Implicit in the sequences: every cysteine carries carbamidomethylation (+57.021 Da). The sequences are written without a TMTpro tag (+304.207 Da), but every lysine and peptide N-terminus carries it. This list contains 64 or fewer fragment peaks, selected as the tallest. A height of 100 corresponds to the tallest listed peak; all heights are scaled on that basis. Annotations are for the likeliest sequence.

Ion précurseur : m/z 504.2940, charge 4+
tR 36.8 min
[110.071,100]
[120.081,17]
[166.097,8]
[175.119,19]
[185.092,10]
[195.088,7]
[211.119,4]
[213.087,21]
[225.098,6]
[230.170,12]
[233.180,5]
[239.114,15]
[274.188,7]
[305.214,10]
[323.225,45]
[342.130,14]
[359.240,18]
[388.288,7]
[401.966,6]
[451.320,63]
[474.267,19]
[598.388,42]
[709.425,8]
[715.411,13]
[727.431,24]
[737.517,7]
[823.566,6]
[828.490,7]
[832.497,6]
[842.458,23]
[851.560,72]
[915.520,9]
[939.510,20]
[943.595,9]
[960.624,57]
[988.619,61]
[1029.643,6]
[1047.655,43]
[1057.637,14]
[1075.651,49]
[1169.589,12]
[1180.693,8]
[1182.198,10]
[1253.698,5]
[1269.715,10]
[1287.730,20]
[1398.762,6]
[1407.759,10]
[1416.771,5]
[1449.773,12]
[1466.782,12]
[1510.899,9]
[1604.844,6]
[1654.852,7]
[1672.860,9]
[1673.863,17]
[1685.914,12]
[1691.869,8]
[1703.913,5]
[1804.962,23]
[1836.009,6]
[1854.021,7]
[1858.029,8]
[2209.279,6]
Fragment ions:
451.320 → y1
598.388 → y2
727.431 → y3
842.458 → y4
939.510 → y5
737.517 → b1
851.560 → b2
988.619 → b3
1075.651 → b4
1287.730 → b6
1416.771 → b7
709.425 → y3-H2O
1057.637 → b4-H2O
1269.715 → b6-H2O
1398.762 → b7-H2O
823.566 → a2
960.624 → a3
1047.655 → a4
185.092 → int(SP)
213.087 → int(PD)
225.098 → int(HS)
342.130 → int(PDE)
110.071 → H immonium
120.081 → F immonium
305.214 → cleaved tag
Match: KNHSPDEFK
Confidence: confident
Formula: C72[13C]21H147N17[15N]6O25
Theoretical neutral mass: 2013.1465 Da
Mass error: +0.2 ppm
Intensity explained: 63%
Bond coverage: 8 of 8
Taxon: Rattus norvegicus
Measured neutral mass: 2013.147 Da
Order not shown by the fragments: none

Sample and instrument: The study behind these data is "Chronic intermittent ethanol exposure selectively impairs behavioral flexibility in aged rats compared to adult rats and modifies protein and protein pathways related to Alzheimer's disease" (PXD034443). Species sampled: Rattus norvegicus. The sample: material: hippocampus; time: young adult (8 weeks old at start); tmt mix: ethanol gavage and water gavage rats; fraction: 6. enzyme=trypsin. Acquisition was done on Q Exactive HF.